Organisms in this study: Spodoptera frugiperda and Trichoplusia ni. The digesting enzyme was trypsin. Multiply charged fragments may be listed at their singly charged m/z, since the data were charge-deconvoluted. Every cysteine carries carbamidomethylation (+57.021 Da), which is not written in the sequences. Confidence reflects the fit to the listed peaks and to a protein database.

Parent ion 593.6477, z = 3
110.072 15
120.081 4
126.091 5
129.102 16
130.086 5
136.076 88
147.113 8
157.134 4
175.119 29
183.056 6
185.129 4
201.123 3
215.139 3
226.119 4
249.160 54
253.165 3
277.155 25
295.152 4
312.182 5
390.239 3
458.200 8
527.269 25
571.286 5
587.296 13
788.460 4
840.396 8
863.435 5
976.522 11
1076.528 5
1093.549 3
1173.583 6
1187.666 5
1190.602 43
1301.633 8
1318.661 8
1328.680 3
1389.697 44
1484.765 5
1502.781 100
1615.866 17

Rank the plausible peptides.
YLLAQPPRPTDSQHR
How sure: 99%
Also possible: none

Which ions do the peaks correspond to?
imm H	110.072
imm Y	136.076
int. LA-CO	157.134
y1	175.119
int. LA	185.129
int. QP	226.119
a2	249.160
b2	277.155
y2-NH3	295.152
b3	390.239
y4	527.269
y10-NH3++	587.296
y7	840.396
y9-NH3	1076.528
y9	1093.549
y10-NH3	1173.583
y10	1190.602
y11-NH3	1301.633
y11	1318.661
y12	1389.697
y13-H2O	1484.765
y13	1502.781
y14	1615.866

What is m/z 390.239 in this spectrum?
The ion at m/z 390.239 is b3, corresponding to the first 3 residues (YLL), charge 1+.

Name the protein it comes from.
Very long-chain fatty acid transport protein (LOC118273026, A0A9R0EMW1, Spodoptera frugiperda), residues 342 to 356 (shared; other genes: 1).

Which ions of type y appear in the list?
y1, y4, y7, y9, y10, y11, y12, y13 and y14.

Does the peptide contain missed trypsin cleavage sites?
Missed sites: 0.